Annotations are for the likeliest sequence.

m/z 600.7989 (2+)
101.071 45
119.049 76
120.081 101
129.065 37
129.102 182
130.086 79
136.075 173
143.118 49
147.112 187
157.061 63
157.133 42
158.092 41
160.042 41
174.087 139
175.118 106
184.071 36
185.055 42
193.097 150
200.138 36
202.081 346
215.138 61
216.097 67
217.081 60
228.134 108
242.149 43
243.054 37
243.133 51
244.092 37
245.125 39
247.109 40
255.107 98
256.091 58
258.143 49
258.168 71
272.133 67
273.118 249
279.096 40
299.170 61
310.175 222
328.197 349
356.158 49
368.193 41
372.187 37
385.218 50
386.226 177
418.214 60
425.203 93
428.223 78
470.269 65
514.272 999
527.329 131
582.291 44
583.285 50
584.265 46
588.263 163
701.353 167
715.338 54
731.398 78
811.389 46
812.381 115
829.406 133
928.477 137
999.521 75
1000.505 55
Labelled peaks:
  101.071 immonium Q
  129.102 y1-H2O
  130.086 y1-NH3
  136.075 immonium Y
  147.112 y1
  174.087 a2
  184.071 b2-H2O
  185.055 b2-NH3
  202.081 b2
  245.125 a3
  255.107 b3-H2O
  256.091 b3-NH3
  258.143 internal SAV
  273.118 b3
  299.170 internal AVQ
  310.175 y2
  372.187 b4
  425.203 y3
  588.263 y4
  701.353 y5
  811.389 y6-H2O
  812.381 y6-NH3
  829.406 y6
  928.477 y7
  999.521 y8
Best candidate: NSAVQIYDYK - 99%
Monoisotopic mass: 1199.5823 Da
Mass error: +0.8 ppm
Share of listed intensity explained: 44%
Bonds covered: 8 of 9
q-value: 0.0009
Observed mass: 1199.583 Da
Cleavage: one end was not made by the enzyme
Order not shown by the fragments: N1-S2

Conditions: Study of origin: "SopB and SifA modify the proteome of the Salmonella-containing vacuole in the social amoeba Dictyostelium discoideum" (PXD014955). The study covers Dictyostelium discoideum and Salmonella enterica subsp. enterica serovar Typhimurium str. 14028S. The sample: fraction: gel slice 4. The peptides result from digestion with trypsin. How were the spectra acquired? On Q Exactive, using HCD.